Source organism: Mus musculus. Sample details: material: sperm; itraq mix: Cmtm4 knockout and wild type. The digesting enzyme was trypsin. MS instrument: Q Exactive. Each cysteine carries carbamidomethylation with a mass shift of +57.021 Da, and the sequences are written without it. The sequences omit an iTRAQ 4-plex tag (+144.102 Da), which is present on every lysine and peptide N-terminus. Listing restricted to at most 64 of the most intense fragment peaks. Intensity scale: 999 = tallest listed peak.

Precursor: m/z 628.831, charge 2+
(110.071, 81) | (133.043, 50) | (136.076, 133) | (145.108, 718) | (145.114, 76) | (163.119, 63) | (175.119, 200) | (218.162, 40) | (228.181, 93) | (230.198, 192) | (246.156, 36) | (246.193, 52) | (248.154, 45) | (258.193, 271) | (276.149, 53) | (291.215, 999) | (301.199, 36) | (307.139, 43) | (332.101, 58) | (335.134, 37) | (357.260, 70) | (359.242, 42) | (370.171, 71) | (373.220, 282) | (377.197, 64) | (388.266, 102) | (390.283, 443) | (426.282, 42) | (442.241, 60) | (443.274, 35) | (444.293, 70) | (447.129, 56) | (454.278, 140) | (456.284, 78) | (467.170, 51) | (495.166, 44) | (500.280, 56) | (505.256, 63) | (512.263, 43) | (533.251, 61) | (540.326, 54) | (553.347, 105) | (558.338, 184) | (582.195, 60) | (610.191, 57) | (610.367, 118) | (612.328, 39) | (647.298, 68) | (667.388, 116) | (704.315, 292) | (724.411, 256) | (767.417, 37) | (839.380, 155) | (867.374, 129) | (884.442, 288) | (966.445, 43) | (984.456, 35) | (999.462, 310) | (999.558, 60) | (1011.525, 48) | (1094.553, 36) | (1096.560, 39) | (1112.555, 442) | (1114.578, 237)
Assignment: IDCGGGYVK (99%)
PTMs: only the fixed ones
Elemental formula: C49[13C]6H89N13[15N]2O16S
Cleavages seen: 8 of 8
Precursor neutral mass: 1255.647 Da
Cleavage: one end was not made by the enzyme
Fragment assignments:
imm. C(cam)	133.043
imm. Y	136.076
tag ion	145.108
a1+	230.198
b1+	258.193
y1+	291.215
CGGG internal	332.101
GGGY internal	335.134
b2+	373.220
y2+	390.283
a3+	505.256
b3+	533.251
y3+	553.347
y4+	610.367
b5+	647.298
y5+	667.388
b6+	704.315
y6+	724.411
a7+	839.380
b7+	867.374
y7+	884.442
b8+	966.445
y8+	999.462